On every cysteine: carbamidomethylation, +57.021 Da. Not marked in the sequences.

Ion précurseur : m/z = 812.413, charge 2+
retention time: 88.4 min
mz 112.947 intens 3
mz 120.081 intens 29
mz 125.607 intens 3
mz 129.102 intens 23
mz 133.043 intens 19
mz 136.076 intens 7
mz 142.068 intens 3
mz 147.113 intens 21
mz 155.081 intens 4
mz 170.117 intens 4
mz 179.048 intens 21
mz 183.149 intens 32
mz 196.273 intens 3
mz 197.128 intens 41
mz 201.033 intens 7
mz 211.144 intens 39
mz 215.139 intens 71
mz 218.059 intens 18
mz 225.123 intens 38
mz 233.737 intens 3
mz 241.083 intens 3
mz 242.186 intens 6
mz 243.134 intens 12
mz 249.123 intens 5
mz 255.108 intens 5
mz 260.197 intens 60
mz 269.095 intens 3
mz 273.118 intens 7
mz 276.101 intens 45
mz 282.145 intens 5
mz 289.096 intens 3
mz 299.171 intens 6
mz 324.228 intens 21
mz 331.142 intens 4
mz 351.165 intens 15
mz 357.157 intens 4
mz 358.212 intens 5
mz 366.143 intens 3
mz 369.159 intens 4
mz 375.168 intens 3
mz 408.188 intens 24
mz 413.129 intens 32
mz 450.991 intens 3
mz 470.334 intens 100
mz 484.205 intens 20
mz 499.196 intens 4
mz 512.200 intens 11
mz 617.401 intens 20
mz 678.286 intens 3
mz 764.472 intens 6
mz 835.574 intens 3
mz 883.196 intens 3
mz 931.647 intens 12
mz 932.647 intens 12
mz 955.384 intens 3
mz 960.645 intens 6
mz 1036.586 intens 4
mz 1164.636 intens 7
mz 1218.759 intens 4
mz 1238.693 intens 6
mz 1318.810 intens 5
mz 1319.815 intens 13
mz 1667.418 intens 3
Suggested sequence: EIGCGAGNTFFPILK, probability 0.99
From protein: tRNA(Thr) (cytosine(32)-N(3))-methyltransferase (ABP140, Q08641); Species: Saccharomyces cerevisiae; Measured neutral mass: 1622.811 Da; Peptide ends: one end was not made by the enzyme
Fragment matches:
120.081: imm(F)
129.102: y1-H2O
133.043: imm(C(cam))
147.113: y1
183.149: int. PI-CO
211.144: int. PI
215.139: a2
218.059: int. GC
225.123: b2-H2O
242.186: y2-H2O
243.134: b2
249.123: int. TF
255.108: int. GNT-H2O
260.197: y2
273.118: int. GNT
282.145: b3-H2O
289.096: int. CGA
324.228: int. PIL
331.142: int. IGC
358.212: int. FPI
470.334: y4
499.196: b5-H2O
617.401: y5
764.472: y6
1036.586: y9
1164.636: y11

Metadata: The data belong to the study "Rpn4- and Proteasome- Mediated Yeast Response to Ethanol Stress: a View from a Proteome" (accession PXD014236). The sample was obtained from Saccharomyces cerevisiae. The sample: medium: YPD. Digestion of the proteins employed trypsin. Instrument of acquisition: Q Exactive HF.